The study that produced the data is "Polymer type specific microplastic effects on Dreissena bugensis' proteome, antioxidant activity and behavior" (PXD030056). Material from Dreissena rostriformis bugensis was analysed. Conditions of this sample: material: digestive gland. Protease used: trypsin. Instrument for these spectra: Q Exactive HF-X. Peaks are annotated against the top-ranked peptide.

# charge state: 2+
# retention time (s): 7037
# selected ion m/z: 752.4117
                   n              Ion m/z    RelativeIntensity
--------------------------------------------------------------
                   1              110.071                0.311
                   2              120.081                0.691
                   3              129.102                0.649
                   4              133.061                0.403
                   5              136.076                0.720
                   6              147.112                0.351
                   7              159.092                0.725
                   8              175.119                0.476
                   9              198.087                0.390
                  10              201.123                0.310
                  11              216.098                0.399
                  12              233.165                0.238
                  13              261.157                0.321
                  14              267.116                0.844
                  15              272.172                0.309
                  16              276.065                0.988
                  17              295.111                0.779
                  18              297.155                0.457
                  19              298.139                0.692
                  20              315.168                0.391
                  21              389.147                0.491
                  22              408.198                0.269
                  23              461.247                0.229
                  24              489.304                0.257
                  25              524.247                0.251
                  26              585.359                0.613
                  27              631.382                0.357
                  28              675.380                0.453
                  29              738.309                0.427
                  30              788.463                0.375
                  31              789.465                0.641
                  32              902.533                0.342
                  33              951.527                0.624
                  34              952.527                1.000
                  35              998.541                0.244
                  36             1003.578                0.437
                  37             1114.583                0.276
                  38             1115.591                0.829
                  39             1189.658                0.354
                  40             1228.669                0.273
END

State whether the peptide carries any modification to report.
No, there is none to report.

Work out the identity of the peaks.
147.112 y1 +K
489.304 y5
631.382 y7 +AA
902.533 y10 +SAI
1003.578 y11 +T
1189.658 y12 +W
216.098 b2 +QS
315.168 b3 +V
129.102 y1-H2O
201.123 y2-NH3
198.087 b2-H2O
297.155 b3-H2O
298.139 b3-NH3
159.092 immonium W

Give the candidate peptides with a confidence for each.
  QSVWTSAIAASLAAK [confident]